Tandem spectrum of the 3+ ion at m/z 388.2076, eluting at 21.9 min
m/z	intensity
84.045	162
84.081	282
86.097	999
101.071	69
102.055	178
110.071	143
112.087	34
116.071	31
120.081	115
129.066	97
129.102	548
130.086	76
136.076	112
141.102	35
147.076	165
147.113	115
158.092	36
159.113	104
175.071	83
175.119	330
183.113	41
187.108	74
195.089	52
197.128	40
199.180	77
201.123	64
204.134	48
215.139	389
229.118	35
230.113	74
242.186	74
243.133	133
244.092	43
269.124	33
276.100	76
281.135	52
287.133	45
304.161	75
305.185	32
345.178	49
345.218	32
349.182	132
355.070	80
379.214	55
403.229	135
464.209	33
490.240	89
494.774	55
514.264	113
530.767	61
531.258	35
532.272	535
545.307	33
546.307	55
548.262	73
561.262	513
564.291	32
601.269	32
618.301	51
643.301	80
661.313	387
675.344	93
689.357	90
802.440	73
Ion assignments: 84.081 immonium K-NH3 | 86.097 immonium L/I | 112.087 immonium R-NH3 | 147.076 a2 | 158.092 y1-NH3 | 175.071 b2 | 175.119 y1 | 244.092 b3-H2O | 281.135 y5^2+ | 345.178 y6^2+ | 349.182 y3 | 464.209 y4 | 494.774 y9^2+ | 561.262 y5 | 689.357 y6 | 802.440 y7
Peptide matches:
1) SSSVLKPDSSR: almost certain, 99%
Modifications: none; Molecular formula: C47H83N15O19; Theoretical neutral mass: 1161.5990 Da; Cleavages seen: 7 of 10; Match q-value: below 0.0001; Source protein: Adhesion G protein-coupled receptor L1 (Adgrl1, Q80TR1); Protein positions: 1026-1036; Species: Mus musculus; Neutral mass: 1161.601 Da; Residues whose order the peaks leave open: S3-V4

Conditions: The sample originates from Mus musculus. Recorded for this sample: material: whole brain; genotype: microglia-specific Grb2 knockout (Cx3cr1-Cre Grb2 fl/fl); health: hydrocephalus. The proteins had been digested by trypsin. The instrument in this experiment was Q Exactive Plus; ions were fragmented by HCD.